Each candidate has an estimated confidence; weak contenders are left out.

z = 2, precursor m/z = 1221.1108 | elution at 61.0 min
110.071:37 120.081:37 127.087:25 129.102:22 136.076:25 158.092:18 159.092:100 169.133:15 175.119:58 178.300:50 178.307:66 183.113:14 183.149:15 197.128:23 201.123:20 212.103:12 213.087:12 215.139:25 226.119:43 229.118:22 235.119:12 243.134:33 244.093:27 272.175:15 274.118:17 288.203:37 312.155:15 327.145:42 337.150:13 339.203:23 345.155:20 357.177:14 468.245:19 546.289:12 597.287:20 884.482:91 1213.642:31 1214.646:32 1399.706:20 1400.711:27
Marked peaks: 175.12 [y1 +R], 288.20 [y2 +I], 546.29 [y4 +EE], 884.48 [y7 +PQL], 1213.64 [y10 +SLE], 1399.71 [y12 +AD], 345.16 [b3 +ASW], 158.09 [y1-NH3], 327.15 [b3-H2O], 339.20 [internal PQL], 357.18 [internal LDQ], 468.25 [internal LEPQ], 597.29 [internal PQLEE], 159.09 [imm. W], 1214.65 [y10 isotope], 1400.71 [y12 isotope]
Interpretation: ASWLELDQVADSLEPQLEEIR
Reliability: 90%
Monoisotopic mass: 2440.2122 Da
Share of listed intensity explained: 49%
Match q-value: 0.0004
Source protein: Uncharacterized protein (O3P69_012187, A0AAW0TEE9)
Protein's organism: Scylla paramamosain

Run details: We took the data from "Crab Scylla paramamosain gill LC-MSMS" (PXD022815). Species sampled: Scylla paramamosain. The sample was digested using trypsin. The fragmentation method was HCD, and the measurements were made on Orbitrap Fusion Lumos.